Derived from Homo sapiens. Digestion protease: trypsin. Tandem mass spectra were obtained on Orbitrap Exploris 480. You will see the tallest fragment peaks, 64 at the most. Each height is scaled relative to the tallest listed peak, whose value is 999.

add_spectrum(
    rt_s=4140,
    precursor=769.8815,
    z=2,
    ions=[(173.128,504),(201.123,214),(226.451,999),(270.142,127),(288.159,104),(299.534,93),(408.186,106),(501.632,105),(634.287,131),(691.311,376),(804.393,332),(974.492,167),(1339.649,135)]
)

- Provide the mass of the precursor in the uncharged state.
  1537.748 Da, calculated as (m/z − 1.00728) × 2.

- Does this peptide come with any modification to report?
  No.

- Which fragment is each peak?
  408.186 y(4)+ | 634.287 y(6)+ | 691.311 y(7)+ | 804.393 y(8)+ | 974.492 y(10)+ | 201.123 b(2)+ | 288.159 b(3)+ | 270.142 b(3)-H2O+ | 173.128 a(2)+

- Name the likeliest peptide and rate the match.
  TVSYNGILGPECGTK
Confidence: near certain

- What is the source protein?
  Protein-glutamine gamma-glutamyltransferase 2 (TGM2, P21980), residues 513 to 527.